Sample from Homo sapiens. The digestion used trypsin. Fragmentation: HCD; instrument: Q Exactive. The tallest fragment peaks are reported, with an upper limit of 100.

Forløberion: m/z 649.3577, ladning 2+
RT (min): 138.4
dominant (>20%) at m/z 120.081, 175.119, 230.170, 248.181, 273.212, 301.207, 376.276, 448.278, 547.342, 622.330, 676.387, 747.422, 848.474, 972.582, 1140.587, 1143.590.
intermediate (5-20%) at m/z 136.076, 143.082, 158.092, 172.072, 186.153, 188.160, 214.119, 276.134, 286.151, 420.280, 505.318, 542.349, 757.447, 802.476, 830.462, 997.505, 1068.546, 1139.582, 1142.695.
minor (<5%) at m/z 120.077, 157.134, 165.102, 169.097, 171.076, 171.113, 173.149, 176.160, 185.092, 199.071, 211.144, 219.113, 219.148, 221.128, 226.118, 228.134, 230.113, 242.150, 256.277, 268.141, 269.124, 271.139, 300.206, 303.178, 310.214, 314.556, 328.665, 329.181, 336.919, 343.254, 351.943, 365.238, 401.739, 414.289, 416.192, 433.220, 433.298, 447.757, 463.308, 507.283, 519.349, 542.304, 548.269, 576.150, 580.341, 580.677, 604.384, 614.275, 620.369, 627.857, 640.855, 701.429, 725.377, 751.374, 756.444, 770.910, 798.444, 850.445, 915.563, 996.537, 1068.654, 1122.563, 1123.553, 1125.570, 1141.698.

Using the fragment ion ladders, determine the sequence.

Charge 2+ and m/z 649.3577 put the neutral mass of the precursor at 1296.701 Da.

y ladder, starting at 19.018 for water plus a proton, read from the C-terminus:
y1 175.119: +156.101 = R
y2 303.178: +128.059 = Q
y? 622.330: +319.152 = perhaps R + Y (order unknown)
y? 751.374: +129.044 = E
y? 850.445: +99.071 = V
y? 997.505: +147.060 = F
Last y -> MH+ (whole peptide): 300.20 = A with the terminal +229.16

The b ions, taken from the N-terminus, build up from a proton (1.007):
b1 301.207: +300.200 = A with the terminal +229.16
b2 448.278: +147.071 = F
b3 547.342: +99.064 = V
b4 676.387: +129.045 = E
b5 747.422: +71.035 = A
b6 848.474: +101.052 = T
Last b ion to MH+ minus water: 431.22 = residues not identified by this step

From b 848.474, y 303.178 and the neutral mass: 147.06 = F

The peptide assignment is (tmt)-AFVEATFQR, for which the calculated mass is 1296.703 Da.

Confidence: very high
Assigned peaks: imm(F) (120.081), y1-NH3 (158.092), y1 (175.119), cleaved tag (230.170), a1 (273.212), y2-NH3 (286.151), b1 (301.207), y2 (303.178), a2 (420.280), y3-NH3 (433.220), b2 (448.278), a3 (519.349), b3 (547.342), y5 (622.330), b4 (676.387), b5 (747.422), y6 (751.374), b6-H2O (830.462), b6 (848.474), y7 (850.445), y8 (997.505)